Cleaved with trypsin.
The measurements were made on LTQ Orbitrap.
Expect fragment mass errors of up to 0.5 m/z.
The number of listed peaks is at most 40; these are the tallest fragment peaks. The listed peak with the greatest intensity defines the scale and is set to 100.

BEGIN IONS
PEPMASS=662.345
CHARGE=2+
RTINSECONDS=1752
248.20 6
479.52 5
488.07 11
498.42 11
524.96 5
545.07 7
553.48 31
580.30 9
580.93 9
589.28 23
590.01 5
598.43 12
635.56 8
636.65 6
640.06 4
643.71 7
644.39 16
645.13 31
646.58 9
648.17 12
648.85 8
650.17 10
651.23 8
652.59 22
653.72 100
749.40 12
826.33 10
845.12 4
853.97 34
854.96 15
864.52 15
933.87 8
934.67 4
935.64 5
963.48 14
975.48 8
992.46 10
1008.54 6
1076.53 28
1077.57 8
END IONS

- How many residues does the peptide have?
  Number of residues: 11.

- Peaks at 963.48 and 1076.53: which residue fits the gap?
  The gap comes to 113.05. The residue that fits is leucine or isoleucine (L/I), residue mass 113.08.

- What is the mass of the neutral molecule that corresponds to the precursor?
  It comes to 1322.675 Da, via (m/z − 1.00728) × 2.

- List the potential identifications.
  FAIQDNHHITK (secure, 99%)

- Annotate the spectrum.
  {"248.20": "y2", "498.42": "y4", "553.48": "y9^2", "589.28": "b10^2 or y10^2", "635.56": "y5", "653.72": "p-H2O^2", "749.40": "y6", "826.33": "b7", "864.52": "y7", "963.48": "b8", "975.48": "y8-NH3", "992.46": "y8", "1076.53": "b9", "1077.57": "b9 M+1"}

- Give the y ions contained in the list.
  y2, y4, y5, y6, y7, y8 and y9.

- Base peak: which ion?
  That peak, m/z 653.72, is p-H2O^2: the whole peptide after loss of water.

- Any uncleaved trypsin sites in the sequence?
  Count: 0.